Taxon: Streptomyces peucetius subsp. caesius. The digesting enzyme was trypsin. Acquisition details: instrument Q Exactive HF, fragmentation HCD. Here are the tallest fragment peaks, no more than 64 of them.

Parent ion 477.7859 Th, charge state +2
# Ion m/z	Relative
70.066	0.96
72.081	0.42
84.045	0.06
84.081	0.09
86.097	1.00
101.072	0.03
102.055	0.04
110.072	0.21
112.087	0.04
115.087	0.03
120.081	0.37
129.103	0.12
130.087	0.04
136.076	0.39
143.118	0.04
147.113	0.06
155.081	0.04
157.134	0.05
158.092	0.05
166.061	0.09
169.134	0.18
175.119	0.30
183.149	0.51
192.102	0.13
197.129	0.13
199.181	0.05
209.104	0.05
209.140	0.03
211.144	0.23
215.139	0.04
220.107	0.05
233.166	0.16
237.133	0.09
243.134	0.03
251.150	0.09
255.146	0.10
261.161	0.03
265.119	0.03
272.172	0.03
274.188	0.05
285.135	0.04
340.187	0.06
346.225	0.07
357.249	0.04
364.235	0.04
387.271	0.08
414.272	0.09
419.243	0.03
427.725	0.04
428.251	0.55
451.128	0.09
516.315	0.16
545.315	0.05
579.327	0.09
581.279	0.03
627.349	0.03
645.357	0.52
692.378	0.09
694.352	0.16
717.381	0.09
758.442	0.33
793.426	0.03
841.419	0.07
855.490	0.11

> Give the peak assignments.
175.119 is y1, 274.188 is y2, 387.271 is y3, 516.315 is y4, 645.357 is y5, 758.442 is y6, 855.490 is y7, 428.251 is y7++, 197.129 is b2, 158.092 is y1-NH3, 627.349 is y5-H2O, 419.243 is y7-H2O++, 169.134 is a2, 183.149 is int PL-CO, 211.144 is int PL, 215.139 is int LE-CO, 243.134 is int LE, 340.187 is int PLE, 70.066 is immonium P, 72.081 is immonium V, 84.045 is immonium E-H2O, 86.097 is immonium L/I, 102.055 is immonium E, 112.087 is immonium R-NH3

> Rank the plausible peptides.
* VPLEELVR (99%)

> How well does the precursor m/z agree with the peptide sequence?
The m/z should be 477.7846 in theory, so the error is +2.8 ppm.

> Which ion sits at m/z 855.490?
The ion observed at m/z 855.490 is y7. It represents the last 7 residues (PLEELVR), charge 1+.

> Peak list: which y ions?
y1, y2, y3, y4, y5, y6 and y7.

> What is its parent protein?
NUDIX hydrolase (OGH68_07670, A0ABY6I303), residues 156 to 163.